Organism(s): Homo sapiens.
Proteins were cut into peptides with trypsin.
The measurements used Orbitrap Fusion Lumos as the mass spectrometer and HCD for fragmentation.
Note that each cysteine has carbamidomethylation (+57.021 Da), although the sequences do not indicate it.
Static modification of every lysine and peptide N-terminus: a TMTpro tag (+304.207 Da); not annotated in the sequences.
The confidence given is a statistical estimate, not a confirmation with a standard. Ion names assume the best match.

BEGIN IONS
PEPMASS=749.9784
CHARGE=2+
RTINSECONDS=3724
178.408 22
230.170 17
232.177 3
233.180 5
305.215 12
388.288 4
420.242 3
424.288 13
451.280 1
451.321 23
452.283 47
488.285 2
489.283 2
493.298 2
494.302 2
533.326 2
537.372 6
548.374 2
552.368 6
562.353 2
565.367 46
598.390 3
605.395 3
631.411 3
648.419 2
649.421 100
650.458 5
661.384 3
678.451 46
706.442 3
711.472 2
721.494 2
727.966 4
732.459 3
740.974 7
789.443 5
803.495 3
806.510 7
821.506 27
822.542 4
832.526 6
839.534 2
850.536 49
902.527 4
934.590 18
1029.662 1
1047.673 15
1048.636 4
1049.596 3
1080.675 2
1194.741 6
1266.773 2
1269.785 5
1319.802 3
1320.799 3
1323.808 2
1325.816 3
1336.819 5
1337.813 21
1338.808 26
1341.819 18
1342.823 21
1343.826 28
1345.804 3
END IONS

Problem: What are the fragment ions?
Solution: 649.421 y3, 850.536 b5, 452.283 b1, 565.367 b2, 678.451 b3, 821.506 y5, 451.321 y1, 934.590 y6, 1047.673 y7, 424.288 a1, 305.215 whole tag, 740.974 prec-18(2+), 832.526 b5-18, 537.372 a2, 552.368 y2, 650.458 a3, 822.542 a5, 1048.636 b7, 803.495 y5-18, 631.411 y3-18, 732.459 y4-18, 1029.662 y7-18

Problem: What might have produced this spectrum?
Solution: FLLATPTK
Confidence in the match: confident